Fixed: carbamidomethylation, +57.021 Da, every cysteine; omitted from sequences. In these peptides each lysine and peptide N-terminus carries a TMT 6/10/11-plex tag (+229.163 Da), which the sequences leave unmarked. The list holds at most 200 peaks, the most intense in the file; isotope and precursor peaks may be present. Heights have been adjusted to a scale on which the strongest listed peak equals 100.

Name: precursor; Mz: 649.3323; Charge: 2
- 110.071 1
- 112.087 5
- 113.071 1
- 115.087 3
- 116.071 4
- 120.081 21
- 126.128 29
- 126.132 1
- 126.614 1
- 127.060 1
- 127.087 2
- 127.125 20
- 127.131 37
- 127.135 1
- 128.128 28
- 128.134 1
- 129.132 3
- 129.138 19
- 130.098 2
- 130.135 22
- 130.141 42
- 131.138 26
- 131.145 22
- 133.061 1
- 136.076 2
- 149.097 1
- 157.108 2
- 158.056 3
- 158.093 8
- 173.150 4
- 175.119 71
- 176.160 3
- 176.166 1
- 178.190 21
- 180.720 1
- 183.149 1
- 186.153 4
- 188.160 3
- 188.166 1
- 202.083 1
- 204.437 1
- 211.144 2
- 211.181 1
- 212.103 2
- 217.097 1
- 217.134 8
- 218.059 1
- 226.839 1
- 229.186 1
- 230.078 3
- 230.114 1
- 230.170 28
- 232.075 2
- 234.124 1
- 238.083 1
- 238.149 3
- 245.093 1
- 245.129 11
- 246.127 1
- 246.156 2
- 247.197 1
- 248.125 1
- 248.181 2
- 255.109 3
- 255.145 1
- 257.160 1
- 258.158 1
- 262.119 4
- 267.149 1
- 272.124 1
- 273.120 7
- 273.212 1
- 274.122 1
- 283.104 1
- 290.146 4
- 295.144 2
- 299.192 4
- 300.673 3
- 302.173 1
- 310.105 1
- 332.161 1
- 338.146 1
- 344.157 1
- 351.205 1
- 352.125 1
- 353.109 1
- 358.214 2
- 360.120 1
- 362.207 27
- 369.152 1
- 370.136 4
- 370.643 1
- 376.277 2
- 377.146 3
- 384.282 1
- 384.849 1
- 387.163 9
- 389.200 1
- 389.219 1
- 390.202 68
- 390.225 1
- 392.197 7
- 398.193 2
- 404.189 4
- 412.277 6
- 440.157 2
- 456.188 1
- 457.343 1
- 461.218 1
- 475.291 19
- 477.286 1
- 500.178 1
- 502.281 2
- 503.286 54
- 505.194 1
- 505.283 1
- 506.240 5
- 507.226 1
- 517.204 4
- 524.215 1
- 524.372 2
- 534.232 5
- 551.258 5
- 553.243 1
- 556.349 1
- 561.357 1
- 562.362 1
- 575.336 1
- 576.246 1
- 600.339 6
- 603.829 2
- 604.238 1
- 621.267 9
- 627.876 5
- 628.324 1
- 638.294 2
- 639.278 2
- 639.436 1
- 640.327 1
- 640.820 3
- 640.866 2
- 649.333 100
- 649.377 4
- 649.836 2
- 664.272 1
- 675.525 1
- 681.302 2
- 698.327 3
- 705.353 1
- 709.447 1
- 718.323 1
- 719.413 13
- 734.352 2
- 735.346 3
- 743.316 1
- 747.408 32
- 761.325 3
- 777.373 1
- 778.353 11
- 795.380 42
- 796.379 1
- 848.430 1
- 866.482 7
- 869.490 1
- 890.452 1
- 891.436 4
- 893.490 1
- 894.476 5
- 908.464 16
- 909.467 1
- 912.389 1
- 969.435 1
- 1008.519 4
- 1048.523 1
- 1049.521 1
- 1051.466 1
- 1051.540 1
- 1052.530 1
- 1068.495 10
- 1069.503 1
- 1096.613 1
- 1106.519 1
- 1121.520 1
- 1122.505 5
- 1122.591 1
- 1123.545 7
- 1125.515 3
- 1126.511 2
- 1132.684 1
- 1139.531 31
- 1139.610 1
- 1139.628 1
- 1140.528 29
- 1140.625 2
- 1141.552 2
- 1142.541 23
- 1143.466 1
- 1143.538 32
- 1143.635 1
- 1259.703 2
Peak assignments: [(175.119, "y1+"), (290.146, "y2+"), (404.189, "y3+"), (551.258, "y4+"), (698.327, "y5+"), (795.380, "y6+"), (398.193, "y6++"), (908.464, "y7+"), (390.202, "b1+"), (503.286, "b2+"), (600.339, "b3+"), (747.408, "b4+"), (894.476, "b5+"), (1008.519, "b6+"), (1123.545, "b7+"), (157.108, "y1-H2O+"), (158.093, "y1-NH3+"), (273.120, "y2-NH3+"), (387.163, "y3-NH3+"), (534.232, "y4-NH3+"), (681.302, "y5-NH3+"), (777.373, "y6-H2O+"), (778.353, "y6-NH3+"), (890.452, "y7-H2O+"), (891.436, "y7-NH3+"), (1106.519, "b7-NH3+"), (362.207, "a1+"), (475.291, "a2+"), (719.413, "a4+"), (866.482, "a5+"), (640.327, "p-H2O++"), (640.820, "p-NH3++"), (649.333, "p++"), (183.149, "LP-CO internal"), (202.083, "ND-CO internal"), (211.144, "LP internal"), (217.134, "PF-CO internal"), (230.078, "ND internal"), (234.124, "FN-CO internal"), (245.129, "PF internal"), (262.119, "FN internal"), (267.149, "FF-CO internal"), (295.144, "FF internal"), (358.214, "LPF internal"), (377.146, "FND internal"), (392.197, "PFF internal"), (505.283, "LPFF internal"), (506.240, "PFFN internal"), (524.215, "FFND internal"), (621.267, "PFFND internal"), (112.087, "imm. R-NH3"), (120.081, "imm. F"), (230.170, "whole tag"), (126.128, "reporter"), (126.132, "reporter"), (127.125, "reporter"), (127.131, "reporter"), (127.135, "reporter"), (128.128, "reporter"), (128.134, "reporter"), (129.132, "reporter"), (129.138, "reporter"), (130.135, "reporter"), (130.141, "reporter"), (131.138, "reporter"), (131.145, "reporter"), (274.122, "y2-NH3+ isotope"), (649.836, "p++ isotope"), (796.379, "y6+ isotope"), (909.467, "y7+ isotope")]
Assignment: CLPFFNDR (confident, 99%)
Calculated monoisotopic mass: 1296.6488 Da | Intensity explained: 73% | Bonds covered: 7 of 7 | Protein's organism: Homo sapiens | Neutral mass: 1296.650 Da

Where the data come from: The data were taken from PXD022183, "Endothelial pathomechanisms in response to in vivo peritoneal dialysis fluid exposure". The origin of the sample is Homo sapiens. The digesting enzyme was trypsin. The fragmentation method was HCD, and the measurements were made on Q Exactive.